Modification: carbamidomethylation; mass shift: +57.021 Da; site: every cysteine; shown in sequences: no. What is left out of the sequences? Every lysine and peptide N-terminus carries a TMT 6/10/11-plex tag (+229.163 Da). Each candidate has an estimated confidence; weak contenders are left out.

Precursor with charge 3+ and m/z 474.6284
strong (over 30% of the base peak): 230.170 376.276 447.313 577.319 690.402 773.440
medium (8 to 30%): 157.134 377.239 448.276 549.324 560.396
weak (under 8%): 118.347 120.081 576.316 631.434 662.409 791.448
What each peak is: {"376.276": "y1 +K", "447.313": "y2 +A", "560.396": "y3 +L", "631.434": "y4 +A", "377.239": "b1 +F", "448.276": "b2 +A", "577.319": "b3 +E", "690.402": "b4 +L", "791.448": "b5 +T", "773.440": "b5-H2O", "549.324": "a3", "662.409": "a4", "120.081": "immonium F", "230.170": "cleaved tag"}
Sequence: FAELTALAK
How sure: secure
PTMs: only the fixed ones
Formula: C61[13C]8H114N12[15N]2O17
Calculated mass: 1420.8695 Da
Precursor error: -4.3 ppm
Matched intensity: 95%
Bonds covered: 8 of 8
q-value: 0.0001
Taxon: Danio rerio
Stretches of unproven order: none

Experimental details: Derived from Danio rerio. Experimental condition: material: liver; time: 21 days exposure. Protein digestion was performed with trypsin. These spectra were measured on Q Exactive.